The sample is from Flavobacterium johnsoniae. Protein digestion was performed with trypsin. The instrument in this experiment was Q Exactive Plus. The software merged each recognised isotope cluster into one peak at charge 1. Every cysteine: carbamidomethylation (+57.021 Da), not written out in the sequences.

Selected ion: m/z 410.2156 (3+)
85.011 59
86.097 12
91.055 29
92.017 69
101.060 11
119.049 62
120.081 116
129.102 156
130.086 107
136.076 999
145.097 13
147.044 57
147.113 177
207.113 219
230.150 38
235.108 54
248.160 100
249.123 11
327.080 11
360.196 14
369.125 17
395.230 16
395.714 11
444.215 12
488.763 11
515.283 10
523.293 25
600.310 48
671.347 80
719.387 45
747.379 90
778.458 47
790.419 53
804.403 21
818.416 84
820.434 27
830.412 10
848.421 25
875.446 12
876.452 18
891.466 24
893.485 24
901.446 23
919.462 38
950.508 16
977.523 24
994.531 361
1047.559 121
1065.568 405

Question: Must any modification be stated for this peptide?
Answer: The answer is no.

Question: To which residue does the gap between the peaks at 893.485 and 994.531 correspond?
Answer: Gap 101.046: threonine (T), residue mass 101.048.

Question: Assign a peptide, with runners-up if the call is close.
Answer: YATDRVGAFTK 0.99

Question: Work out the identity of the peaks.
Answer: 147.113 y1; 248.160 y2; 395.230 y3; 778.458 y7; 893.485 y8; 994.531 y9; 1065.568 y10; 235.108 b2; 129.102 y1-H2O; 130.086 y1-NH3; 230.150 y2-H2O; 876.452 y8-NH3; 488.763 y9-H2O++; 1047.559 y10-H2O; 207.113 a2; 249.123 internal-FT; 120.081 imm F; 136.076 imm Y

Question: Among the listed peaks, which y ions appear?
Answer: y1, y2, y3, y7, y8, y9 and y10.

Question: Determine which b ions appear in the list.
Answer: b2.